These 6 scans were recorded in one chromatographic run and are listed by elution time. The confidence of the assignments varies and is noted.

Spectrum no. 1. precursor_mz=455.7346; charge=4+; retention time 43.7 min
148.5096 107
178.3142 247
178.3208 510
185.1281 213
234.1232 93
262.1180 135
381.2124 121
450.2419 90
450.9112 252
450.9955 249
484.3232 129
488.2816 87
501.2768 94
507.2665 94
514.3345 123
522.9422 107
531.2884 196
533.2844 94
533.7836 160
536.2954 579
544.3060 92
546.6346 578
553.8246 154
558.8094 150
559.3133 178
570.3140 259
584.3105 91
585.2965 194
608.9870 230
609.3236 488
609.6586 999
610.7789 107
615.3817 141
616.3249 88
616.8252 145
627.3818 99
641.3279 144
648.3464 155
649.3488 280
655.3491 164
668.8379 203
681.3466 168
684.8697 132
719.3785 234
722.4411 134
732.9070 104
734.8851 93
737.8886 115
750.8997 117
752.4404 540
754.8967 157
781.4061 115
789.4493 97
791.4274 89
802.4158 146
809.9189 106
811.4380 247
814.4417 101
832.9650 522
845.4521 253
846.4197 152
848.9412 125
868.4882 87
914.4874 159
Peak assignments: no ion series assigned
Call: none found

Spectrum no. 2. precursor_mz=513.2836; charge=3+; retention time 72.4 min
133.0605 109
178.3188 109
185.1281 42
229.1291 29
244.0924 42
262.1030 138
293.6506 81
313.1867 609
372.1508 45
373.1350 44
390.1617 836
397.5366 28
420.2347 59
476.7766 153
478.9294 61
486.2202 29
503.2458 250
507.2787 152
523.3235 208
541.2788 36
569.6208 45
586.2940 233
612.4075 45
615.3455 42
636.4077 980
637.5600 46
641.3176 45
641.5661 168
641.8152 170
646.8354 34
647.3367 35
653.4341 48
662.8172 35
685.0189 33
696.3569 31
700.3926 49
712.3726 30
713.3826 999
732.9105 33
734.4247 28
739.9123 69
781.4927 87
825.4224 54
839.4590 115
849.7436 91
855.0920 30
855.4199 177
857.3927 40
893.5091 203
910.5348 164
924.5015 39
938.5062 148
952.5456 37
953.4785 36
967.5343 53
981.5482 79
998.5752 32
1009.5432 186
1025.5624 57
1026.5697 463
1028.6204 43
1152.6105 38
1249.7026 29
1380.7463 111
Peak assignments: no ion series assigned
Call: no peptide assigned

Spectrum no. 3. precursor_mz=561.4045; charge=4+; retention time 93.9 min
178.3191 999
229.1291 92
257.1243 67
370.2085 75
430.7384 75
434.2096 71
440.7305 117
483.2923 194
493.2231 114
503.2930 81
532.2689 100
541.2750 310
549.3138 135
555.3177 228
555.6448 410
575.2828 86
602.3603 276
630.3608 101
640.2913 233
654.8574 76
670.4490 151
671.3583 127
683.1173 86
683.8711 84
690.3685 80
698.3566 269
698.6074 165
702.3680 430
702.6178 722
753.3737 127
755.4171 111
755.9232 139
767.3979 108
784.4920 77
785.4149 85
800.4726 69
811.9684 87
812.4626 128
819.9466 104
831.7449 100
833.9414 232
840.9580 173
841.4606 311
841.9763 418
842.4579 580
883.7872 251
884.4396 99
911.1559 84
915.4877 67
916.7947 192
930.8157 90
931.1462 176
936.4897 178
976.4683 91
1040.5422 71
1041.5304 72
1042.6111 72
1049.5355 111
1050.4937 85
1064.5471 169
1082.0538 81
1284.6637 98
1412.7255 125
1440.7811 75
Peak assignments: no ion series assigned
Call: unidentified

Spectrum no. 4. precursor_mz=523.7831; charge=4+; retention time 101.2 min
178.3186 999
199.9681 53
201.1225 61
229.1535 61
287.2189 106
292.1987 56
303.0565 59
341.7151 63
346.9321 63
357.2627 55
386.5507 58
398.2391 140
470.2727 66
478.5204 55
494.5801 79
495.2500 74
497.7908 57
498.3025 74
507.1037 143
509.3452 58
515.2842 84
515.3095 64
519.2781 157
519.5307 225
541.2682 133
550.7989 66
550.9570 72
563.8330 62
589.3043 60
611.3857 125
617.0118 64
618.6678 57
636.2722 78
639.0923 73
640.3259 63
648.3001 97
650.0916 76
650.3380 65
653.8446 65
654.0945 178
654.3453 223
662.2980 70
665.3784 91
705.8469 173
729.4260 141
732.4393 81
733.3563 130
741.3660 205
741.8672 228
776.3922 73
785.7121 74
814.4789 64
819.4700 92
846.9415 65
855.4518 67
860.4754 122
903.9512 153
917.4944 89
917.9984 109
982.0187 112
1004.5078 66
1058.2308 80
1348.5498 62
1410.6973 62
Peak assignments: y9^2 541.2682 | y12 1410.6973 | y12^2 705.8469 | y13^2 741.3660 | y13^3 494.5801 | z5 636.2722 | z11^2 640.3259 | z13^2 733.3563 | z16^2 903.9512 | b4 498.3025 | b5 611.3857 | b6^2 341.7151 | c2 287.2189 | c7 814.4789 | c12^2 665.3784 | c13^2 729.4260 | c15^2 860.4754 | c16^2 917.4944 | c17^2 982.0187 | y13^2 isotope 741.8672 | c16^2 isotope 917.9984
Call: IRDLIADTIPGFKDFNEK
P(correct): 99%
Competing matches: none found

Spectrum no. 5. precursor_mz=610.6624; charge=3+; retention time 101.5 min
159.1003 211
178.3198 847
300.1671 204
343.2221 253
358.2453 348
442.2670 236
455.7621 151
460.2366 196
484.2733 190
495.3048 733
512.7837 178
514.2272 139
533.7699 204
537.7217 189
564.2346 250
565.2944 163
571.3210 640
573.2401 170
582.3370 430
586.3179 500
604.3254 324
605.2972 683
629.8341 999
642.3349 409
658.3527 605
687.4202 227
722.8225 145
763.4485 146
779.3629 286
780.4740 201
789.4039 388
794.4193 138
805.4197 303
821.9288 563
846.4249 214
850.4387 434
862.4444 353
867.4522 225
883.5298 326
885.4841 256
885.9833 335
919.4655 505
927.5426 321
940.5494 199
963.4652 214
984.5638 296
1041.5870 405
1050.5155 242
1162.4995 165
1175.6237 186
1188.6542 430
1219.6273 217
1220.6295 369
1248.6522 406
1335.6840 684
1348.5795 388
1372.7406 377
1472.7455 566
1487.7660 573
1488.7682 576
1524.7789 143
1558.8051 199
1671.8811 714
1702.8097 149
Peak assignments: no ion series assigned
Call: no reliable match
Some peaks fit a peptide that may have been co-isolated: IGAVHSVVFGGFSPDALR (3+), giving y5 571.3210 | y6 658.3527 | b8 763.4485 | y7 805.4197 | y8 862.4444 | y9 919.4655 | y14 1488.7682

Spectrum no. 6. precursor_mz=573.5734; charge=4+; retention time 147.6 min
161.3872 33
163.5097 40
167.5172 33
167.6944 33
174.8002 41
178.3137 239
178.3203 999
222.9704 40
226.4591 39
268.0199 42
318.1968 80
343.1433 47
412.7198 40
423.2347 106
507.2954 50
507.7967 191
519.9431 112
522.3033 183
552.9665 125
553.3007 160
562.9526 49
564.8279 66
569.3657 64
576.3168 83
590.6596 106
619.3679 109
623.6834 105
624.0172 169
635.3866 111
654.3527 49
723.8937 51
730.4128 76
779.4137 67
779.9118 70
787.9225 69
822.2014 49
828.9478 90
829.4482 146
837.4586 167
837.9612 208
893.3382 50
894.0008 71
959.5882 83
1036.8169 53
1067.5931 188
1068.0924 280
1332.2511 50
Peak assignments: y3 423.2347 | z5 619.3679 | b5 522.3033 | b6 635.3866 | b6^2 318.1968 | b14^2 779.4137 | b14^3 519.9431 | b15^2 828.9478 | b15^3 552.9665 | b16^3 590.6596 | b17^3 623.6834 | c13^2 723.8937 | c14^2 787.9225 | c15^2 837.4586 | c16^2 894.0008 | c19^2 1067.5931 | z4+H 507.2954 | b15^3 isotope 553.3007 | b17^3 isotope 624.0172 | b14^2 isotope 779.9118 | b15^2 isotope 829.4482 | c15^2 isotope 837.9612 | c19^2 isotope 1068.0924
Call: SLLAHLITHGAWEQVLVFTR
P(correct): 90%
Competing matches: none found

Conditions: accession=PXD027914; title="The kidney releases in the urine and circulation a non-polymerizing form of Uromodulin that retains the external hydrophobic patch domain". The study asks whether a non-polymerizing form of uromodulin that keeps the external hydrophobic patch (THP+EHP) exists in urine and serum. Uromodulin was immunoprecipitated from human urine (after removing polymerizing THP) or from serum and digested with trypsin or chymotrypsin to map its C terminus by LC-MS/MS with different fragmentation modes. Sample details: organism: Homo sapiens; method: Orbitrap Fusion Lumos, trypsin digest, EThcD. Digestion enzyme: trypsin. These are EThcD spectra.